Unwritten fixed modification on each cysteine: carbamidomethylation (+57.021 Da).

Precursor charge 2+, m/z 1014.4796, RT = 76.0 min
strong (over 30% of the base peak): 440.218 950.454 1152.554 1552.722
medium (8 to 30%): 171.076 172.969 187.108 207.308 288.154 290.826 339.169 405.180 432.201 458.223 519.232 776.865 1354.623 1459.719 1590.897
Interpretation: SVTSTPTTTTTTTTQSCPR
Reliability: 0.90
Monoisotopic mass: 2026.9477 Da
Precursor mass error: -1.5 ppm
Cleavages seen: 6 of 18
Marked peaks: 187.108: b2, 288.154: b3, 432.201: y3, 458.223: b5-H2O, 519.232: y4, 776.865: y14(2+), 1354.623: y12, 1552.722: y14

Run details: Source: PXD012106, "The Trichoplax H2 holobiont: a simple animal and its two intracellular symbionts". Taxonomy: Trichoplax sp. H2. Cleavage enzyme: trypsin. MS/MS on Q Exactive, fragmentation by HCD.